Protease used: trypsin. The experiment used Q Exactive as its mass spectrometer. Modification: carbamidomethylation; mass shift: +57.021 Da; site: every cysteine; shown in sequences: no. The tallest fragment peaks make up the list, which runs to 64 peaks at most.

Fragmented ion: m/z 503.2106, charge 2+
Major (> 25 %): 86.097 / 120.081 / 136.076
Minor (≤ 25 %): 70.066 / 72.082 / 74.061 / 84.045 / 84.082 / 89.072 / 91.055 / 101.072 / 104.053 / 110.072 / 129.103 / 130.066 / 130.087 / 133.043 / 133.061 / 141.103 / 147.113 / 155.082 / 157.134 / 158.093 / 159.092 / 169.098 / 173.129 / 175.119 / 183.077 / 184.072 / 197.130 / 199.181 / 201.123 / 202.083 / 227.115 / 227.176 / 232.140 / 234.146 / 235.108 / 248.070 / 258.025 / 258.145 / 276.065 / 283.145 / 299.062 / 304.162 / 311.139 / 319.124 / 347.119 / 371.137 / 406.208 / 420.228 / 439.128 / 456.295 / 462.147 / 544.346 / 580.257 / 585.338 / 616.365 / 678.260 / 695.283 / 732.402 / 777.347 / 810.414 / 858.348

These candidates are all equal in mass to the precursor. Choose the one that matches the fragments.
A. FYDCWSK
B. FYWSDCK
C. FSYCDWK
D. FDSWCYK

Selected: A, FYDCWSK. The matched b and y ions number 7 for A, 4 for B, 3 for C and 2 for D.

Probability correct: 99%
Peak annotations: imm. F 120.08; imm. Y 136.08; y1-H2O 129.10; a2 283.15; y5 695.28; y1 147.11; imm. K-NH3 84.08; imm. W 159.09; internal DC 276.07; y2 234.15; y6 858.35; y4 580.26; y1-NH3 130.09; y3 420.23; internal YDC 439.13; imm. C(cam) 133.04; internal CW 347.12; internal DCW 462.15; internal CW-CO 319.12; y5-NH3 678.26; internal DC-CO 248.07; b2 311.14